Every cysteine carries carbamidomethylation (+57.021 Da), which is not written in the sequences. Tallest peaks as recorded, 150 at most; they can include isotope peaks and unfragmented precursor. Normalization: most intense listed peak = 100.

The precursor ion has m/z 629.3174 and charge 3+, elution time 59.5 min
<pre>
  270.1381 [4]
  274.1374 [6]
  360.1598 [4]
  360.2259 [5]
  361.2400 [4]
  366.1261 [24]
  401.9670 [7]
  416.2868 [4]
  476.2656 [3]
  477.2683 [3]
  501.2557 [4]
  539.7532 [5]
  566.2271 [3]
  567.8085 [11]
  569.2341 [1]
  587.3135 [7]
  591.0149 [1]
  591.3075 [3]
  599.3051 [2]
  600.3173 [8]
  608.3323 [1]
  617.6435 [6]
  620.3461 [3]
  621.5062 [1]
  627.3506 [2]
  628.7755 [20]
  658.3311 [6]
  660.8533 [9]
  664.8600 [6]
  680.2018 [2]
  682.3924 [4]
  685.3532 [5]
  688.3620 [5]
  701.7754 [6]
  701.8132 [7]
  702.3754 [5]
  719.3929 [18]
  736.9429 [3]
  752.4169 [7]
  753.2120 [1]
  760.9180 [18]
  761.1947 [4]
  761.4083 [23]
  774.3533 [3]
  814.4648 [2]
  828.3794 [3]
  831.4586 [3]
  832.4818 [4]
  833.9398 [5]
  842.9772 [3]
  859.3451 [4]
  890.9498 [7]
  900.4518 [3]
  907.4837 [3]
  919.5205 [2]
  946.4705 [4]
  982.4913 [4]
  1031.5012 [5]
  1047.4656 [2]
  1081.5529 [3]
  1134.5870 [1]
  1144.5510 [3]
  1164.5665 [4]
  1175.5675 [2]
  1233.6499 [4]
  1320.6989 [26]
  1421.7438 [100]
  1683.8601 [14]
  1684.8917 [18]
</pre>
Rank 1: SDYVTSVSQSLKDDTLK, probability 0.99
Modifications: none
Chemical formula: C80H132N20O32
Calculated mass: 1884.9317 Da
Precursor mass error: -0.7 ppm
Matched intensity: 53%
Cleavages seen: 12 of 16
Measured neutral mass: 1884.930 Da
Peaks accounted for:
- int(SVS), 274.1374
- y3, 361.2400
- b3, 366.1261
- y4, 476.2656
- y10++, 567.8085
- y5, 591.3075
- y11-H2O++, 608.3323
- y12++, 660.8533
- y6-NH3, 702.3754
- y6, 719.3929
- y14++, 760.9180
- y7-H2O, 814.4648
- y7, 832.4818
- y15-NH3++, 833.9398
- y16-H2O++, 890.9498
- y8, 919.5205
- y10, 1134.5870
- y11, 1233.6499
- y12, 1320.6989
- y13, 1421.7438
- y15, 1683.8601

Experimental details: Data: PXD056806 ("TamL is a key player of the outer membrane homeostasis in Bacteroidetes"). In terms of species, the sample is from Flavobacterium johnsoniae. Sample conditions: medium: CYE medium. Peptides were generated by digestion with trypsin. Mass spectrometer used: timsTOF Pro.